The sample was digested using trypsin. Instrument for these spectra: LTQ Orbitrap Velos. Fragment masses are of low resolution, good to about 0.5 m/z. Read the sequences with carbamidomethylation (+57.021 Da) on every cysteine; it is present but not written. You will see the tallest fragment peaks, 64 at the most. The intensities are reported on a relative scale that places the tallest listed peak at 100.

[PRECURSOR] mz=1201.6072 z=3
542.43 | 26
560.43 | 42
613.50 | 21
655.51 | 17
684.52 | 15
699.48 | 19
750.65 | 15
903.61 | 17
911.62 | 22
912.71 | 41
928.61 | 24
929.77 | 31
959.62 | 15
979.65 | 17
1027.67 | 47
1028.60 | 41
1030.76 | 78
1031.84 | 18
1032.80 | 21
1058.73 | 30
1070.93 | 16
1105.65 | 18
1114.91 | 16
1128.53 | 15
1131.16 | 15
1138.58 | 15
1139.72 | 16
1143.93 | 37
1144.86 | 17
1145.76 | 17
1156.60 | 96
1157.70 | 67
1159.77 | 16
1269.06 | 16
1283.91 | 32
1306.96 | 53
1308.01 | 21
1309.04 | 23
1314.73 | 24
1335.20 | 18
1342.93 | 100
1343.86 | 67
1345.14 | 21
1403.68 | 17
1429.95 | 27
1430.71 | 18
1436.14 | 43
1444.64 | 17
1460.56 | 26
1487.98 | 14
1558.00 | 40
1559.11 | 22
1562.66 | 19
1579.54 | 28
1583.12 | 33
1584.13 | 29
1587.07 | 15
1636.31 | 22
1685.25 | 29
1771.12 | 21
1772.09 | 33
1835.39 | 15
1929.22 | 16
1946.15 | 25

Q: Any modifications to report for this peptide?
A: No modification to report.

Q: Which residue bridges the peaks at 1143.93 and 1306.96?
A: A gap of 163.03 fits tyrosine (Y), residue mass 163.06.

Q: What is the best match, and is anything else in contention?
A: SVEDLRNNVESVSQTSSSTFEYITQLKNIWK
Reliability: 99%

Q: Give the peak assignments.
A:
  542.43 y4-H2O
  560.43 y4
  911.62 b8-NH3 or y7-H2O
  912.71 y7-NH3
  928.61 b8
  929.77 y7
  1027.67 b9
  1030.76 y8
  1031.84 y8+i
  1131.16 y19²⁺
  1143.93 y9
  1144.86 y9+i
  1156.60 b10
  1157.70 b10+i
  1306.96 y10
  1308.01 y10+i
  1342.93 b12
  1343.86 b12+i
  1429.95 b13
  1436.14 y11
  1558.00 b14
  1559.11 b14+i
  1579.54 b28²⁺
  1583.12 y12
  1584.13 y12+i
  1587.07 y27²⁺
  1636.31 b29²⁺
  1771.12 y14

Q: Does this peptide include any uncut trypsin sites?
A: Yes; the enzyme missed 2, after R6 and K27.